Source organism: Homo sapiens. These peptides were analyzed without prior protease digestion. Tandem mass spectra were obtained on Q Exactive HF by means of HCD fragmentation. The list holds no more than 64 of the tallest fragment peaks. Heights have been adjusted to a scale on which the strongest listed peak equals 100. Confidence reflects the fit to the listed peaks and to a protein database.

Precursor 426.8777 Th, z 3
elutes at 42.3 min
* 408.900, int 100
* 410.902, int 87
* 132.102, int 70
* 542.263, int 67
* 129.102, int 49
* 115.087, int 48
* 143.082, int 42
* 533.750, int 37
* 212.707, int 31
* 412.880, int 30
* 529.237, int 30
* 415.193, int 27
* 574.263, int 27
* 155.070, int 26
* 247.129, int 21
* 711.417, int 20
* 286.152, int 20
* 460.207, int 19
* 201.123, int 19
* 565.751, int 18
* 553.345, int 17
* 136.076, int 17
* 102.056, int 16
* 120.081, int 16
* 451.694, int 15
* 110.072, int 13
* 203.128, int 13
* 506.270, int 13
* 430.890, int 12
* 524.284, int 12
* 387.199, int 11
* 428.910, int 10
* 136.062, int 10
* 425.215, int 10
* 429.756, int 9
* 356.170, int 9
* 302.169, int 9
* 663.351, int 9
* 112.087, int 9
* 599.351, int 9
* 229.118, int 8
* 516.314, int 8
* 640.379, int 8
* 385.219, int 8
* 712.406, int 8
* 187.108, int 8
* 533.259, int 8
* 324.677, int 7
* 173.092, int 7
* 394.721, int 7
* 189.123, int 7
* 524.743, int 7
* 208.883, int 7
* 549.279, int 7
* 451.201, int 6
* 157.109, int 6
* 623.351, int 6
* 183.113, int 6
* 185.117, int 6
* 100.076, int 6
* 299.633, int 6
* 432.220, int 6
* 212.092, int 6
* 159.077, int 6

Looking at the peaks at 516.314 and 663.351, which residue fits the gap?
Peak-to-peak difference 147.037; matches methionine (M) with oxidation, residue mass 147.035.

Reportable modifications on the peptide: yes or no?
Yes, the peptide has oxidation on M6.

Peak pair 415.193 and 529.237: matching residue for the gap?
The gap comes to 114.044. The residue that fits is asparagine (N), residue mass 114.043.

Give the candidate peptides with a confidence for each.
REENSM[Oxidation]RLDL, probability 99%

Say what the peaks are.
m/z 132.102: y1
m/z 247.129: y2
m/z 516.314: y4
m/z 663.351: y5
m/z 286.152: b2
m/z 415.193: b3
m/z 529.237: b4
m/z 460.207: b7^2
m/z 574.263: b9^2
m/z 229.118: y2-H2O
m/z 599.351: y5-CH4SO
m/z 299.633: b5-H2O^2
m/z 451.201: b7-H2O^2
m/z 451.694: b7-NH3^2
m/z 565.751: b9-NH3^2
m/z 387.199: a3
m/z 385.219: int. RLD
m/z 102.056: imm(E)
m/z 112.087: imm(R-NH3)